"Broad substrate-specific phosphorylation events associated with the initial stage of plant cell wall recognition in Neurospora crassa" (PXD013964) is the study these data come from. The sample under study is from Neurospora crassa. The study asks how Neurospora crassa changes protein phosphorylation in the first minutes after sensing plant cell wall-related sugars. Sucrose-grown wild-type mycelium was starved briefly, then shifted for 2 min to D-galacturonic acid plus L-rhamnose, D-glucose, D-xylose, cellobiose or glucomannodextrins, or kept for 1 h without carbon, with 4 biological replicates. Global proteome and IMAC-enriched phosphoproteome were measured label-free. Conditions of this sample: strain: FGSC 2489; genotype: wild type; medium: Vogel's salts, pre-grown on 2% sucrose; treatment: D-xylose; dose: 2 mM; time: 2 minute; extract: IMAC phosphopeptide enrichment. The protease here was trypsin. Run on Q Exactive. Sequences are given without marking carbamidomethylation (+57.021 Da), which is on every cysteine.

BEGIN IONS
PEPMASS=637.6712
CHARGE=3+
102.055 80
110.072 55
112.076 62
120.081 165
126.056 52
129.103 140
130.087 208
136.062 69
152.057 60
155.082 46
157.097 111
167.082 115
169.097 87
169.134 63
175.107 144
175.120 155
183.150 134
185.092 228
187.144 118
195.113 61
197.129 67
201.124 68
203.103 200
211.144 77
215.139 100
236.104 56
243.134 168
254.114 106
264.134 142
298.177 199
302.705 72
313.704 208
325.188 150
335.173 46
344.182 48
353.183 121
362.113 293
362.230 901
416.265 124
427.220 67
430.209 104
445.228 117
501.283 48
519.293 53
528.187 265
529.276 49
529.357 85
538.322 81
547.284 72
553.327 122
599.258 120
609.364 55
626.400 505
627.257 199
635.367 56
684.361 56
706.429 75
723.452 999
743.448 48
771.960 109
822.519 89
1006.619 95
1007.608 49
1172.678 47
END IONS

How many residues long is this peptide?
The peptide is 17 residues long.

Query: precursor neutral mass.
1909.992 Da, where the mass equals 3 times (m/z − 1.00728).

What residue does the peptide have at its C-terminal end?
Arginine [R].

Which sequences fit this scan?
1. TTLEVPPS(+79.97)PSVPPILQR (good, 95%)

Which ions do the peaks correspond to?
y1 175.120
y3 416.265
y5 626.400
y5^2 313.704
y6 723.452
y6^2 362.230
y7 822.519
y9 1006.619
y12^2 684.361
b2 203.103
b4 445.228
y5-NH3 609.364
y6-NH3 706.429
y10-H3PO4^2 538.322
y11-H3PO4 1172.678
y12-H3PO4^2 635.367
b2-H2O 185.092
b3-H2O 298.177
b4-H2O 427.220
a2 175.107
int(VP-CO) 169.134
int(PI-CO) 183.150
int(TL-CO) 187.144
int(PP) 195.113
int(VP) 197.129
int(PI) 211.144
int(TL) 215.139
int(LE) 243.134
int(TLE) 344.182
int(PPS(+79.97)) 362.113
imm(E) 102.055

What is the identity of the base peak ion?
Ion: y6. m/z: 723.452. Corresponds to the last 6 residues (PPILQR), charge 1+.